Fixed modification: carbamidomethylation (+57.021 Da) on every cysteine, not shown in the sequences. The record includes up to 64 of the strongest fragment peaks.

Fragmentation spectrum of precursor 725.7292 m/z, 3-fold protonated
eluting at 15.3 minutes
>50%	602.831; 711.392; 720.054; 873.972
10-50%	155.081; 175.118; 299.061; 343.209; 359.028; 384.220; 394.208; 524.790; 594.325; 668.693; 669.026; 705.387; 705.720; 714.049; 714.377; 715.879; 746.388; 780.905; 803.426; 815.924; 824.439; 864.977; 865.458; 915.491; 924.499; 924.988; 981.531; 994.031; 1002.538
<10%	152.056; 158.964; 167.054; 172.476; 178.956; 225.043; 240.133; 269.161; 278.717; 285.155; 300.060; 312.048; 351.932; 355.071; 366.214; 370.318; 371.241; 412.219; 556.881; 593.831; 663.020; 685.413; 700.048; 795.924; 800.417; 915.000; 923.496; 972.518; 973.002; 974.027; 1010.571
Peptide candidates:
  (carb)-KGTVVAEKDRPHEGTRPVR 99%
Mods: carbamylation on the N-terminus | Chemical formula: C91H155N33O29 | Precursor mass error: -0.5 ppm | Bond coverage: 10 of 18 | Source protein: Coronin-1A (CORO1A, P31146) | Protein positions: 207-225 | Neutral mass: 2174.166 Da | Residues the ladder does not order: A6-D9, P11-E13, G14-R16, P17-V18
Matched peaks: 175.118: y1 | 343.209: y6++ | 371.241: y3 | 412.219: b4-NH3 | 524.790: y9++ | 593.831: y10-H2O++ | 594.325: y10-NH3++ | 602.831: y10++ | 668.693: y18+++ | 669.026: y18+++ M+1 | 685.413: y6 | 715.879: y12-NH3++ | 720.054: precursor-NH3+++ | 815.924: b15-H2O++ | 824.439: y14++ | 864.977: y15-H2O++ | 865.458: y15-NH3++ | 873.972: y15++ | 915.000: y16-NH3++ | 923.496: y16++ | 974.027: y17++ | 994.031: y18-NH3++ | 1002.538: y18++

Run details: The sample material stems from Homo sapiens. Peptides were produced with trypsin as the protease. Note that fragmentation was by HCD.